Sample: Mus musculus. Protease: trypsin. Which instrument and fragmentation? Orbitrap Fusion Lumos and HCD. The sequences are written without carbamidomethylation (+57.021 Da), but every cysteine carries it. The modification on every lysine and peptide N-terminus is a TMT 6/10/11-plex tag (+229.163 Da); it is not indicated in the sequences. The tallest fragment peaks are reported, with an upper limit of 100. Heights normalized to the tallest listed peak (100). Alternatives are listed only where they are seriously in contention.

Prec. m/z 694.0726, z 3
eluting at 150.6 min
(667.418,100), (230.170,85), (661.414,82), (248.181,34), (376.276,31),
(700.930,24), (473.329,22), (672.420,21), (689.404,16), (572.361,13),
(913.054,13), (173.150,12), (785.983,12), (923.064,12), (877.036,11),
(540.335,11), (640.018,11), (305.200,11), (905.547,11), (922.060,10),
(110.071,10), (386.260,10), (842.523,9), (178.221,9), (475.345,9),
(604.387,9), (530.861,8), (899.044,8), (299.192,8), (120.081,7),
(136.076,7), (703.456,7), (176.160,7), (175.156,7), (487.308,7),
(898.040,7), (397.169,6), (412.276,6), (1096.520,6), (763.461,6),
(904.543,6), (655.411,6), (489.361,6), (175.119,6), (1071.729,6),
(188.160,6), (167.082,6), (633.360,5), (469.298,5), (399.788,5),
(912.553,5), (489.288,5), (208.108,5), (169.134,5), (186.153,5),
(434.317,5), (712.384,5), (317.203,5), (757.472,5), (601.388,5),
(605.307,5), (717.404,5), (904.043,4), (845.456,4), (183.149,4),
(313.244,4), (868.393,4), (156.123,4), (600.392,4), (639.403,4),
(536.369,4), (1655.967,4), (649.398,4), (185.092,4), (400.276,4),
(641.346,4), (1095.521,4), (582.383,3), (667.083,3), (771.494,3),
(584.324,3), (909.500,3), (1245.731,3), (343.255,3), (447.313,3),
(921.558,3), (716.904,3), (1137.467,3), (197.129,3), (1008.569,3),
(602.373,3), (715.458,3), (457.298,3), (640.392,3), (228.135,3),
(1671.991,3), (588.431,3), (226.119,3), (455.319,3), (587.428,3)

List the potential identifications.
S(ph)LGLGPGEKVEVK (99%)

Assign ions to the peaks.
y1+ = 376.276, y2+ = 475.345, y3+ = 604.387, y4+ = 703.456, y5++ = 530.861, y8++ = 672.420, y9++ = 700.930, y10++ = 757.472, y11++ = 785.983, y12++ = 842.523, b1+ = 397.169, b2-H3PO4+ = 412.276, b3-H3PO4+ = 469.298, b4-H3PO4+ = 582.383, b5-H3PO4+ = 639.403, b9-H3PO4++ = 640.392, prec-H3PO4+++ = 661.414, internal GLG = 228.135, tag ion = 230.170

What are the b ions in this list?
b1.

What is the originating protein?
S1 RNA-binding domain-containing protein 1 (Srbd1, Q497V5), residues 951 to 963.

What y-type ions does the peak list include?
y1, y2, y3, y4, y5, y8, y9, y10, y11 and y12.

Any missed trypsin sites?
1, on the C-terminal side of K9.